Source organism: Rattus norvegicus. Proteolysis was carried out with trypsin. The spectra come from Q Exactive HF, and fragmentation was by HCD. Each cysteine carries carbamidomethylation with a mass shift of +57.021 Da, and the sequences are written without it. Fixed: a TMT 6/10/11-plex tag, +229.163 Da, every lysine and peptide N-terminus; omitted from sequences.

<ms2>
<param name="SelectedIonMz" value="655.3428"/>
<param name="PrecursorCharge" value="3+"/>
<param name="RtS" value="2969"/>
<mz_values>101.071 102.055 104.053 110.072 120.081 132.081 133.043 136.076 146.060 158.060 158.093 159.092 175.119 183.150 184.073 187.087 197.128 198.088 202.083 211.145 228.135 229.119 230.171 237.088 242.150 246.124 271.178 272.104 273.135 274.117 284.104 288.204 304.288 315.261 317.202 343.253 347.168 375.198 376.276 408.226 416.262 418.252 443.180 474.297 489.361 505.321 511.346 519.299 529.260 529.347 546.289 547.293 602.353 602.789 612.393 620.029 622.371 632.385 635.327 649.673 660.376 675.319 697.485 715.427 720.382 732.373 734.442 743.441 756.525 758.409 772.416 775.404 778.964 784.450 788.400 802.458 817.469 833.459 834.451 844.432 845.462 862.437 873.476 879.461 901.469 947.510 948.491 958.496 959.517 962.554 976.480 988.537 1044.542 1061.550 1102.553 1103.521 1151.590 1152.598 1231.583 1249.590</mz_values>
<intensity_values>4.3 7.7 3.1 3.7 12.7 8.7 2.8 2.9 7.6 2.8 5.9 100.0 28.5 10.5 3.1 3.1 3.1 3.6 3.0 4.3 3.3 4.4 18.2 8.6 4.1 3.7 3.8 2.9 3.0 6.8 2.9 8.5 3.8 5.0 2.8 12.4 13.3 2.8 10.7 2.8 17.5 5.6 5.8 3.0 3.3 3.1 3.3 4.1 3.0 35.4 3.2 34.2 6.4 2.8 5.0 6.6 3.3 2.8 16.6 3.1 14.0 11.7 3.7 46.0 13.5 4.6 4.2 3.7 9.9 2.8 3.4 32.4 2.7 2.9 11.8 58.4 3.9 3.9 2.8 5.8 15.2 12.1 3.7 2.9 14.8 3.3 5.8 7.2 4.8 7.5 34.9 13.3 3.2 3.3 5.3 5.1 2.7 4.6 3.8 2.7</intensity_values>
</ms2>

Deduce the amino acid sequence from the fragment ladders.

Given a precursor m/z of 655.3428 and a charge of 3+, the neutral mass equals 1963.007 Da.

y series, read from the C-terminus, starting from water plus a proton (19.018):
y1 175.119: +156.101 = R
y2 288.204: +113.085 = L/I
y3 416.262: +128.058 = Q
y4 529.347: +113.085 = L/I
y5 715.427: +186.080 = W
y6 802.458: +87.031 = S
y7 988.537: +186.079 = W
Mass difference, last y ion to MH+: 975.48 = a gap that this step does not resolve

Take a proton (1.007) as the start and read the b series from the N-terminus:
b1 317.202: +316.195 = S with the terminal +229.16
b2 418.252: +101.050 = T
b3 547.293: +129.041 = E
b4 660.376: +113.083 = L/I
b5 775.404: +115.028 = D
b6 862.437: +87.033 = S
b7 976.480: +114.043 = N
b9 1249.590: +273.110 = maybe C(+57.02) + L/I, or S + W; order not shown

Calculated mass 1963.000 Da; matched peptide STELDSNWSWLQLR. The masses do not tell L from I, so that choice is not read from the ladders.

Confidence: almost certain
Ion assignments:
| m/z | ion |
|---|---|
| 159.09 | imm. W |
| 802.46 | y6 |
| 715.43 | y5 |
| 529.35 | y4 |
| 976.48 | b7 |
| 547.29 | b3 |
| 775.40 | b5 |
| 175.12 | y1 |
| 230.17 | tag ion |
| 416.26 | y3 |
| 660.38 | b4 |
| 988.54 | y7 |
| 862.44 | b6 |
| 288.20 | y2 |
| 102.06 | imm. E |
| 274.12 | int. WS |
| 158.09 | y1-NH3 |
| 948.49 | a7 |
| 844.43 | b6-H2O |
| 418.25 | b2 |
| 229.12 | int. LD |
| 101.07 | imm. Q |
| 519.30 | a3 |
| 242.15 | int. LQ |
| 271.18 | y2-NH3 |
| 1231.58 | b9-H2O |
| 246.12 | int. WS-CO |
| 184.07 | int. SN-H2O |
| 202.08 | int. SN |
| 784.45 | y6-H2O |
| 317.20 | b1 |
| 632.39 | a4 |
| 1249.59 | b9 |